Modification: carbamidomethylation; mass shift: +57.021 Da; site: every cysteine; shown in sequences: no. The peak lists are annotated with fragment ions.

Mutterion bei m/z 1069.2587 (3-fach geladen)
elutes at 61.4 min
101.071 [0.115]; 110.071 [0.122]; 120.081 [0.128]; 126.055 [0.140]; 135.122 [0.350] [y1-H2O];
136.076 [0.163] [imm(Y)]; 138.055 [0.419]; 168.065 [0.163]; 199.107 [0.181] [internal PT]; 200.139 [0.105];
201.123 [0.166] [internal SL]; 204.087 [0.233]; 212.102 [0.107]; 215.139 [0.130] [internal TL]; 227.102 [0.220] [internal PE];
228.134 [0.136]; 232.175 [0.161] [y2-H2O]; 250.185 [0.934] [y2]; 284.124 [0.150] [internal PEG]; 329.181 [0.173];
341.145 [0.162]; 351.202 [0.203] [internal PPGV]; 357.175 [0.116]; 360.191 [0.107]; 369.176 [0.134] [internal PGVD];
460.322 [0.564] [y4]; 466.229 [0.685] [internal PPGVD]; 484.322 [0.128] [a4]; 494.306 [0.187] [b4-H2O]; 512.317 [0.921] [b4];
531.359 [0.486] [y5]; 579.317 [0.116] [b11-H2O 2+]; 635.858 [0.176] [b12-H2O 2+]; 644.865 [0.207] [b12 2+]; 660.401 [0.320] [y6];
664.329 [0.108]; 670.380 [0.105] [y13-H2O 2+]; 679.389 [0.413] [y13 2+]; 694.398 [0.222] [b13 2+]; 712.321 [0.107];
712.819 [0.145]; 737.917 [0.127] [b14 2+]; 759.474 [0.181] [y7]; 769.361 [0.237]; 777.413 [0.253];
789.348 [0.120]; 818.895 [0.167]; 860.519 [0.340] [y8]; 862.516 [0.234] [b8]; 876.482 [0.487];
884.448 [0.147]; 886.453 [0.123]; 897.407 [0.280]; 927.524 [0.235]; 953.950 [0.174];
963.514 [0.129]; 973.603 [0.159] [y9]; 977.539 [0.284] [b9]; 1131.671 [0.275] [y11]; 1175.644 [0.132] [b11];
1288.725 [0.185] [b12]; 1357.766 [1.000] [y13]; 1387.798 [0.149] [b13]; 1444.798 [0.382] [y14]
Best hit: K(+6)YTLPPGVDPTLVSSSLSPEGTLTVEAPLPK(+6), probability 0.99
Mods: a heavy SILAC label on K1 and a heavy SILAC label on K31
Chemical formula: C133[13C]12H237N33O47
Precursor mass error: -0.9 ppm
Bonds covered: 17 of 30
Species: Mus musculus

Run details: The sample was sourced from Mus musculus. The proteins underwent trypsin digestion. How were the ions fragmented? By HCD.